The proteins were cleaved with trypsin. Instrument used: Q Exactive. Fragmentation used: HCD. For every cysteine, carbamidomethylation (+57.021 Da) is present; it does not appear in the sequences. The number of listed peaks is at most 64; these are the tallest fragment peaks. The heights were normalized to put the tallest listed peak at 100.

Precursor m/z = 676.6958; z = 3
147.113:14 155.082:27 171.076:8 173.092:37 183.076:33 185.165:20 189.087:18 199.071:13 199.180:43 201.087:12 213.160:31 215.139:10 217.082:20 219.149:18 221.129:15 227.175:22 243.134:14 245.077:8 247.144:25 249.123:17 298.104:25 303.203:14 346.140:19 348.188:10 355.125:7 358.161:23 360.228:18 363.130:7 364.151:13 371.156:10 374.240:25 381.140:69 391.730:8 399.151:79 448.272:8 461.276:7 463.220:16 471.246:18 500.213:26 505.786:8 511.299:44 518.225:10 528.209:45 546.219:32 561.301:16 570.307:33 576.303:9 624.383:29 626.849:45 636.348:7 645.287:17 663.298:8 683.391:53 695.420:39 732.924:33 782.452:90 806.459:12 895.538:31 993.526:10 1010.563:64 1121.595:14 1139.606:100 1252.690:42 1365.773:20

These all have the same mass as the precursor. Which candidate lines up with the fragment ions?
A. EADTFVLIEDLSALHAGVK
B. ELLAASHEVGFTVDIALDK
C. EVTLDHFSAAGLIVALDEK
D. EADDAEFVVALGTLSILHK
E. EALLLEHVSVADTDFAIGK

EADTFVLIEDLSALHAGVK, listed as A. The b and y ion matches total 22 for A, 2 for B, 1 for C, 2 for D and 2 for E.

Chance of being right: 99%
Peaks accounted for: y1 (147.113); a2 (173.092); b2-H2O (183.076); internal VL-CO (185.165); internal DT-CO (189.087); internal DT-H2O (199.071); internal LI-CO (199.180); b2 (201.087); internal VL (213.160); internal IE-CO (215.139); internal DT (217.082); internal FV-CO (219.149); internal TF-CO (221.129); internal LI (227.175); internal IE (243.134); internal ED (245.077); internal FV (247.144); internal TF (249.123); b3-H2O (298.104); y3 (303.203); internal DTF-H2O (346.140); internal IED (358.161); internal FVL (360.228); internal DTF (364.151); y4 (374.240); y8^2 (391.730); b4-H2O (399.151); y9^2 (448.272); internal TFVL (461.276); internal DTFV (463.220); internal LIED (471.246); y10^2 (505.786); y5 (511.299); b5-H2O (546.219); y11-H2O^2 (561.301); y11^2 (570.307); y6 (624.383); y12^2 (626.849); b6-H2O (645.287); b6 (663.298); y13^2 (683.391); y7 (695.420); y14^2 (732.924); y8 (782.452); y15^2 (806.459); y9 (895.538); y10 (1010.563); y11-H2O (1121.595); y11 (1139.606); y12 (1252.690); y13 (1365.773)